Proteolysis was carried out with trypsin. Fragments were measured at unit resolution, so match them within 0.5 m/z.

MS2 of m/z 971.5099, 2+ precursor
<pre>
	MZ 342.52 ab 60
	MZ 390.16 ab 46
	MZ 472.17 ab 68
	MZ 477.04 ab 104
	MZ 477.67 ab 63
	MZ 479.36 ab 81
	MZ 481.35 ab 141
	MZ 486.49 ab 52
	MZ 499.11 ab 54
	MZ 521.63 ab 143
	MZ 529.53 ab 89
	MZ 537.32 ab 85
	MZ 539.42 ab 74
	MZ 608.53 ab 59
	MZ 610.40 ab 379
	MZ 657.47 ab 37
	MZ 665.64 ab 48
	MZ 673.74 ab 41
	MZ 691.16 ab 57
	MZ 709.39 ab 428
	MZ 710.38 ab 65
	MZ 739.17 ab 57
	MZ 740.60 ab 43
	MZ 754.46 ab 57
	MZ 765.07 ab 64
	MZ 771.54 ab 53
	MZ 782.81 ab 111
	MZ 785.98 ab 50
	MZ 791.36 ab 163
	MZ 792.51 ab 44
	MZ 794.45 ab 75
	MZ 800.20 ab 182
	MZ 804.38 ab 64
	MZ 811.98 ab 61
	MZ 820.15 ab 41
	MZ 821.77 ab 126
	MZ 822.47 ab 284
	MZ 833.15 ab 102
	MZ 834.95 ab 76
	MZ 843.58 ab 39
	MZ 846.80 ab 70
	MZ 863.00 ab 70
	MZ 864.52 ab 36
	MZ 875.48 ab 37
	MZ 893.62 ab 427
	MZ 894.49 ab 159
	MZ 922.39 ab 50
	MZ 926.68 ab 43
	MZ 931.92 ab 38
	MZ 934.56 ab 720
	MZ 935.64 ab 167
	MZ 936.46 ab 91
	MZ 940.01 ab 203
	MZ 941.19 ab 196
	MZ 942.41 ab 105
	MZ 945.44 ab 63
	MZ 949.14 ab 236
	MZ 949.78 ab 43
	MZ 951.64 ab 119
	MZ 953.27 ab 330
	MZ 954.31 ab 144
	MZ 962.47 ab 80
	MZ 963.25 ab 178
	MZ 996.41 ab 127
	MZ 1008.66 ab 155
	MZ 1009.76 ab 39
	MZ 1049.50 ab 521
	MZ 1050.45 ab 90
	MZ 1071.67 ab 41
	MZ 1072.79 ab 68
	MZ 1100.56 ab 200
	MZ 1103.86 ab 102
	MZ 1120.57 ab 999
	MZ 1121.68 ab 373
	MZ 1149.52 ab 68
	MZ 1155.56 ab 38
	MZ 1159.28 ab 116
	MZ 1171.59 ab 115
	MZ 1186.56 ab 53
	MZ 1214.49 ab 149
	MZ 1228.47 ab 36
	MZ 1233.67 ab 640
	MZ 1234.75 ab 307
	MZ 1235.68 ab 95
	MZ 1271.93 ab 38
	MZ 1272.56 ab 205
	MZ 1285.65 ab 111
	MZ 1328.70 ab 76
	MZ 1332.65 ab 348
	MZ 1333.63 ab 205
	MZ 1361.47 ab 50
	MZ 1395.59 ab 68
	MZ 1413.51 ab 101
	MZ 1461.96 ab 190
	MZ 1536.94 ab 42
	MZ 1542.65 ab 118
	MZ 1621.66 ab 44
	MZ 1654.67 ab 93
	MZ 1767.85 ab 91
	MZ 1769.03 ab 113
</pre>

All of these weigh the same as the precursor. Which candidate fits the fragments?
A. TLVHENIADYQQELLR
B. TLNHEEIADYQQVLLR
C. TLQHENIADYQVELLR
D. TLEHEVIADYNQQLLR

Final answer: D, TLEHEVIADYNQQLLR. Count the b and y ions that match: 6 for A, 7 for B, 8 for C and 22 for D.

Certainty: high
Peak identities: 529.53 y4, 657.47 y5, 771.54 y6, 934.56 y7, 1049.50 y8, 1120.57 y9, 1233.67 y10, 1332.65 y11, 1461.96 y12, 800.20 y13^2, 864.52 y14^2, 481.35 b4, 610.40 b5, 709.39 b6, 822.47 b7, 893.62 b8, 1008.66 b9, 1171.59 b10, 1285.65 b11, 1413.51 b12, 1654.67 b14, 1767.85 b15, 754.46 y6-17, 804.38 b7-18, 875.48 b8-18, 1395.59 b12-18, 794.45 a7, 962.47 parent-18^2, 710.38 b6 isotope, 894.49 b8 isotope, 935.64 y7 isotope, 1009.76 b9 isotope, 1050.45 y8 isotope, 1121.68 y9 isotope, 1234.75 y10 isotope, 1333.63 y11 isotope, 1769.03 b15 isotope